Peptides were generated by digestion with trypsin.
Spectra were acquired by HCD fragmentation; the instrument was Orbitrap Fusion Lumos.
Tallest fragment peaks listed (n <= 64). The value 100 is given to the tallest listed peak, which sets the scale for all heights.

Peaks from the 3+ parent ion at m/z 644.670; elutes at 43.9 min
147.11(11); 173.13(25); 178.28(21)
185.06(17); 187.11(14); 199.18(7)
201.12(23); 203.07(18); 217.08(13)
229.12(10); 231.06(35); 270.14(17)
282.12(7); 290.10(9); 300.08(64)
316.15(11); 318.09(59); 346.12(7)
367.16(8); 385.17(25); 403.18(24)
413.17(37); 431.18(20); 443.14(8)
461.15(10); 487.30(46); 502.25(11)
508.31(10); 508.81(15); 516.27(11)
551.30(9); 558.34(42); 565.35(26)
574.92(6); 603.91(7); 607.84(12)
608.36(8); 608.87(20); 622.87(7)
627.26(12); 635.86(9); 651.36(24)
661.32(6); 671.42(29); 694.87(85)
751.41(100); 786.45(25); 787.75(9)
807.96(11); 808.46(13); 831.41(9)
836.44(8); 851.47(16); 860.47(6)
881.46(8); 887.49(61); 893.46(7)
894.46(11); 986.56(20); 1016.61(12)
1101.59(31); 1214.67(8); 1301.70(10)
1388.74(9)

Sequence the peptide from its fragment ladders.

Precursor neutral mass is 1930.988 Da (m/z 644.670, charge state 3+).

Here is the y series, read from the C-terminus and starting from water plus a proton (19.018):
y1 147.11: +128.09 = K
y(n) 487.30: +340.19 = an unresolved gap
y(n) 558.34: +71.04 = A
y(n) 671.42: +113.08 = L/I
y(n) 786.45: +115.03 = D
y(n) 887.49: +101.04 = T
y(n) 986.56: +99.07 = V
y(n) 1101.59: +115.03 = D
y(n) 1214.67: +113.08 = L/I
y(n) 1301.70: +87.03 = S
y(n) 1388.74: +87.04 = S
Final y -> MH+: 543.26 = an unresolved gap

Series: b; read from: N-terminus; start: a proton (1.007):
b2 231.06: +230.05 = a gap consistent with D + D
b3 318.09: +87.03 = S
b4 431.18: +113.09 = L/I
b(n) 831.41: +400.23 = an unresolved gap

Between the cleavages of b 431.18 and y 1388.74, by the precursor mass: 113.08 = L/I

Partial sequence: [230.05 Da]SLLSSLDVTDLA[340.19 Da]K. Each L may be isoleucine.

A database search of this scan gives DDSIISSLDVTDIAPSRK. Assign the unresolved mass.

230.05 Da is DD, whose residues add up to 230.054.
340.19 Da is PSR, whose residues add up to 340.186.
Peptide mass: 1930.985 Da (calculated).

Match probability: 99%
Matched peaks: 147.11 = y1, 487.30 = y4, 558.34 = y5, 671.42 = y6, 786.45 = y7, 887.49 = y8, 986.56 = y9, 1101.59 = y10, 551.30 = y10²⁺, 1214.67 = y11, 607.84 = y11²⁺, 1301.70 = y12, 651.36 = y12²⁺, 1388.74 = y13, 694.87 = y13²⁺, 751.41 = y14²⁺, 807.96 = y15²⁺, 851.47 = y16²⁺, 231.06 = b2, 318.09 = b3, 431.18 = b4, 831.41 = b8, 300.08 = b3-H2O, 413.17 = b4-H2O, 203.07 = a2, 290.10 = a3, 403.18 = a4, 173.13 = int(SI-CO), 201.12 = int(SI), 217.08 = int(TD), 229.12 = int(LD), 316.15 = int(DSI), 808.46 = y15²⁺+i